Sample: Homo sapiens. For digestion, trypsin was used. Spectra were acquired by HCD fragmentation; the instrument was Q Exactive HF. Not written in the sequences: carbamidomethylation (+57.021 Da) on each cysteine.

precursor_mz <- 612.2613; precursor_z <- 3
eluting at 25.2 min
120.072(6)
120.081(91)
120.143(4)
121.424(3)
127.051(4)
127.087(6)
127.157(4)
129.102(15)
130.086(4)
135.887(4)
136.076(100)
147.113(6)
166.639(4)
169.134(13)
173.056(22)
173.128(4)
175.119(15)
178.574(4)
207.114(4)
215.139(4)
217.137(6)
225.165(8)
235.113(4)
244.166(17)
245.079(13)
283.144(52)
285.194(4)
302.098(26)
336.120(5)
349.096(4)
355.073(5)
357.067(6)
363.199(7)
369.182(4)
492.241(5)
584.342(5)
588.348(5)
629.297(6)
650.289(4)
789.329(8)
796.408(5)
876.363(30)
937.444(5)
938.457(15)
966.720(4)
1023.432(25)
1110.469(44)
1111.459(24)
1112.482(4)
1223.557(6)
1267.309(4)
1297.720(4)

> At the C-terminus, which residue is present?
Arginine [R].

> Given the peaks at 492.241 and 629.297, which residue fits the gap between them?
The distance between the peaks is 137.056, which fits the residue mass of histidine (H), 137.059.

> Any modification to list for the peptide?
No, nothing to report.

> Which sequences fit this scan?
* FYGDEISFSCHETSR [0.99]

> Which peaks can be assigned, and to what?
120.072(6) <?>
120.081(91) <immonium F>
120.143(4) <?>
121.424(3) <?>
127.051(4) <?>
127.087(6) <?>
127.157(4) <?>
129.102(15) <?>
130.086(4) <?>
135.887(4) <?>
136.076(100) <immonium Y>
147.113(6) <?>
166.639(4) <?>
169.134(13) <?>
173.056(22) <int. GD>
173.128(4) <?>
175.119(15) <y1>
178.574(4) <?>
207.114(4) <?>
215.139(4) <?>
217.137(6) <?>
225.165(8) <?>
235.113(4) <?>
244.166(17) <?>
245.079(13) <int. DE>
283.144(52) <a2>
285.194(4) <?>
302.098(26) <int. GDE>
336.120(5) <int. YGD>
349.096(4) <?>
355.073(5) <?>
357.067(6) <?>
363.199(7) <y3>
369.182(4) <?>
492.241(5) <y4>
584.342(5) <?>
588.348(5) <?>
629.297(6) <y5>
650.289(4) <?>
789.329(8) <y6>
796.408(5) <?>
876.363(30) <y7>
937.444(5) <?>
938.457(15) <?>
966.720(4) <?>
1023.432(25) <y8>
1110.469(44) <y9>
1111.459(24) <?>
1112.482(4) <?>
1223.557(6) <y10>
1267.309(4) <?>
1297.720(4) <?>

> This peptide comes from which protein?
C4b-binding protein alpha chain (C4BPA, P04003), residues 390 to 404.

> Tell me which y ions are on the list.
y1, y3, y4, y5, y6, y7, y8, y9 and y10.

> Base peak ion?
Assignment for m/z 136.076: immonium Y, i.e. the immonium ion of tyrosine.